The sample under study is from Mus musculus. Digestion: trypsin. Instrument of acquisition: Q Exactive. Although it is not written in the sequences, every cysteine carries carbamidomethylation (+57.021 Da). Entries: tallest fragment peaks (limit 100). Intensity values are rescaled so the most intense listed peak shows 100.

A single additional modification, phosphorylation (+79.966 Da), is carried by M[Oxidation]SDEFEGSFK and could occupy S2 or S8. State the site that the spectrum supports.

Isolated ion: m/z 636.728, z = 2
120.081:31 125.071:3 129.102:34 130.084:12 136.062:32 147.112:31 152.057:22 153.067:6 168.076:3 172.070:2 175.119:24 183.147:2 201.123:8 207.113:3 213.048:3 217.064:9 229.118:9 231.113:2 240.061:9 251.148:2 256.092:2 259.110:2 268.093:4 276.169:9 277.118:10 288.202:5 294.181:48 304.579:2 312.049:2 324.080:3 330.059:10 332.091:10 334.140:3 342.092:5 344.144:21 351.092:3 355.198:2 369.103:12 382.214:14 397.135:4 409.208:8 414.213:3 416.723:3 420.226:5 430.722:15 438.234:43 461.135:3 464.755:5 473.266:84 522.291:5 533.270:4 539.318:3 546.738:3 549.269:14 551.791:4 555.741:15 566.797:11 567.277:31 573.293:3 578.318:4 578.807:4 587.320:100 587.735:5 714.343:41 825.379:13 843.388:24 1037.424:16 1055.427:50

Modification at S2 explains y4 at 438.234, y5 at 567.277 and y6 at 714.343; modification at S8 does not. Site: S2. Peptide: M[Oxidation]S[Phospho]DEFEGSFK.

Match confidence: 99%
Peak annotations: imm(F) 120.081, y1-H2O 129.102, y1-NH3 130.084, y1 147.112, b2-H3PO4 217.064, y2-H2O 276.169, y2 294.181, b3-H3PO4 332.091, FEG internal 334.140, y4-H2O 420.226, y4 438.234, b4-H3PO4 461.135, y5-H2O 549.269, y5 567.277, p-H3PO4++ 587.735, y6 714.343, y7-H2O 825.379, y7 843.388